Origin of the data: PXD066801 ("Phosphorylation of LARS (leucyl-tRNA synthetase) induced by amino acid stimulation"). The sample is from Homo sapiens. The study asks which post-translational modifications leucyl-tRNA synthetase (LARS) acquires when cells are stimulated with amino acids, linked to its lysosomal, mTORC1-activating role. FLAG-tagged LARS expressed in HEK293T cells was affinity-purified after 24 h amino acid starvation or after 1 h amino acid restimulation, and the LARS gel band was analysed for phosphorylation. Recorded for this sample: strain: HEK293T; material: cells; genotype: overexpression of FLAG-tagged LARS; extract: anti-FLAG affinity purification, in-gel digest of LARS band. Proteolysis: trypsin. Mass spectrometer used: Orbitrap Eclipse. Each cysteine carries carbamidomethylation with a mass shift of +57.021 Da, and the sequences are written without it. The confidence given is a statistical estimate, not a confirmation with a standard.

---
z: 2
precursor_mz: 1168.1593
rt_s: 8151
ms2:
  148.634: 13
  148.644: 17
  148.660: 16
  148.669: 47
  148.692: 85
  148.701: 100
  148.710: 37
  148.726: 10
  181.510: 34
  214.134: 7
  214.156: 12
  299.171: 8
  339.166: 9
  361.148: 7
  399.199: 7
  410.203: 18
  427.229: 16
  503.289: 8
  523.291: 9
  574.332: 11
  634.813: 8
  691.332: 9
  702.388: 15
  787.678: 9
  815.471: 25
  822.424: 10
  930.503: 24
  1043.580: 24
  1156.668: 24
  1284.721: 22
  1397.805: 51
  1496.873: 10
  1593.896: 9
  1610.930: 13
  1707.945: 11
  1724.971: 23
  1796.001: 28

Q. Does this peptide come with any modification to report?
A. Nope.

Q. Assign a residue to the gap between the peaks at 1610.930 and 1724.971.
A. Spacing 114.041 -> asparagine (N), residue mass 114.043.

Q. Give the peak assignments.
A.
503.29,y4
574.33,y5
702.39,y6
815.47,y7
930.50,y8
1043.58,y9
1156.67,y10
1284.72,y11
1397.81,y12
1496.87,y13
1610.93,y14
1724.97,y15
1796.00,y16
427.23,b4
1593.90,y14-NH3
1707.95,y15-NH3
339.17,b3-NH3
410.20,b4-NH3
523.29,b5-NH3
214.16,a2
299.17,internal INA
399.20,internal ANNV

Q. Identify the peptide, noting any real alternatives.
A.
* QINALANNVLQLLDIQASQLR: 99%

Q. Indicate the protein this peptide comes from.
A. Abl interactor 1 (ABI1, Q8IZP0), residues 64 to 84.